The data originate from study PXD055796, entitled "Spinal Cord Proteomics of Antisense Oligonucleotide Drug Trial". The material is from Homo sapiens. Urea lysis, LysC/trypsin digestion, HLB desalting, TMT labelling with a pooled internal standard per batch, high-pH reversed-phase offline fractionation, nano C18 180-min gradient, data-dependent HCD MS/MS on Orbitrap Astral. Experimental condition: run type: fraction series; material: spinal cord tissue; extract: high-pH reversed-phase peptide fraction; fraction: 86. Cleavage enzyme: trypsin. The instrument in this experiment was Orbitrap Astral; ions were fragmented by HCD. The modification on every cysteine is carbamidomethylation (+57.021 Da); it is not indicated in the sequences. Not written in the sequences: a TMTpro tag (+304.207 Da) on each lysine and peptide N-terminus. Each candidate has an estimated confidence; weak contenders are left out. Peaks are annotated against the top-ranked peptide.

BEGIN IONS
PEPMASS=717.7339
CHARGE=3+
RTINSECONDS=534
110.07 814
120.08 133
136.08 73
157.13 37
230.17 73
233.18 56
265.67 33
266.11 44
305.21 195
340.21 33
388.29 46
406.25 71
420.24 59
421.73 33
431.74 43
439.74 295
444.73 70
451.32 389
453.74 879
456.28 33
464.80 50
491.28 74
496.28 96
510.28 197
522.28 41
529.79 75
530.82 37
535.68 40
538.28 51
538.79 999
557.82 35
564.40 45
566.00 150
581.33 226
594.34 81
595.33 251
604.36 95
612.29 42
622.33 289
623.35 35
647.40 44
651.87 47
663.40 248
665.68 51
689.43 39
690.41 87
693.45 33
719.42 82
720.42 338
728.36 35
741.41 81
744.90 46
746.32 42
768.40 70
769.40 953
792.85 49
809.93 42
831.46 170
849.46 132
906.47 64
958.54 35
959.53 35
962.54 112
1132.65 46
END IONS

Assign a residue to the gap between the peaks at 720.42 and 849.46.
Peak-to-peak difference 129.04; matches glutamate (E), residue mass 129.04.

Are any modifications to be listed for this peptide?
No reportable modification.

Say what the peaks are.
immonium H = 110.07; immonium F = 120.08; tag ion = 305.21; b5-H2O 2+ = 444.73; y1 = 451.32; b5 2+ = 453.74; b6 2+ = 510.28; b7-H2O 2+ = 529.79; b7 2+ = 538.79; y8-H2O 2+ = 557.82; a3 = 594.34; b8 2+ = 595.33; b3 = 622.33; b9 2+ = 651.87; y3 = 663.40; y4 = 720.42; a4 = 741.41; b11 2+ = 744.90; b4 = 769.40; y5-H2O = 831.46; y5 = 849.46; b5 = 906.47; y6 = 962.54; y8 = 1132.65

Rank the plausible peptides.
{"TSEFHLGLIEGPDK": "confident"}

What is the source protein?
Isoform 3 of Microtubule-associated protein 4 (MAP4, P27816-3), residues 126 to 139.